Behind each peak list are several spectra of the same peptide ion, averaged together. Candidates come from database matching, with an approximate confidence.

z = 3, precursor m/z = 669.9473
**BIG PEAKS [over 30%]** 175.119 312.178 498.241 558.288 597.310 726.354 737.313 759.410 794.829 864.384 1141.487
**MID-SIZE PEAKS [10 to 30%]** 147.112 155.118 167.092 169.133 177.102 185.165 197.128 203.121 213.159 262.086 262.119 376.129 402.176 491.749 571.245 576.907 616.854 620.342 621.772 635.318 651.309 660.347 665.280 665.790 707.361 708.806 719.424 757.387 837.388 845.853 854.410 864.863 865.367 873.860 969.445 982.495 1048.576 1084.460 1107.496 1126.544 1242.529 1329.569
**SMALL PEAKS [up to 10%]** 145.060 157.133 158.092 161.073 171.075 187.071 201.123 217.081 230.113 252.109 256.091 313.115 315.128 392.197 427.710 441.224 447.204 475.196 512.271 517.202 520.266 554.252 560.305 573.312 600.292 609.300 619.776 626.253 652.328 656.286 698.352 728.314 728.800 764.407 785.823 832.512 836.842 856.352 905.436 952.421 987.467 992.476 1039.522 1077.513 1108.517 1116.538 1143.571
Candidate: GGFGTDGSSTGDDQEVGEHR 99%
Chemical formula: C79H118N26O36; Theoretical neutral mass: 2006.8202 Da; Backbone bonds with an ion: 16 of 19; Protein: NAD(P) transhydrogenase subunit beta (pntB, P0AB67); Location: 273-292; Organism: Escherichia coli
Peak assignments:
| m/z | ion |
|---|---|
| 175.12 | y1 |
| 312.18 | y2 |
| 441.22 | y3 |
| 498.24 | y4 |
| 597.31 | y5 |
| 726.35 | y6 |
| 854.41 | y7 |
| 427.71 | y7(2+) |
| 969.45 | y8 |
| 1084.46 | y9 |
| 1141.49 | y10 |
| 571.25 | y10(2+) |
| 1242.53 | y11 |
| 621.77 | y11(2+) |
| 1329.57 | y12 |
| 665.28 | y12(2+) |
| 708.81 | y13(2+) |
| 737.31 | y14(2+) |
| 794.83 | y15(2+) |
| 873.86 | y17(2+) |
| 262.12 | b3 |
| 158.09 | y1-NH3 |
| 837.39 | y7-NH3 |
| 952.42 | y8-NH3 |
| 656.29 | y12-H2O(2+) |
| 728.31 | y14-H2O(2+) |
| 728.80 | y14-NH3(2+) |
| 785.82 | y15-H2O(2+) |
| 836.84 | y16-NH3(2+) |
| 864.86 | y17-H2O(2+) |
| 402.18 | b5-H2O |
| 517.20 | b6-H2O |
| 145.06 | internal-GS |
| 187.07 | internal-GE |
| 217.08 | internal-TD |
| 665.79 | y12(2+) 13C |
| 865.37 | y17-H2O(2+) 13C |

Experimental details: The sample was obtained from Escherichia coli. Fragmentation used: HCD.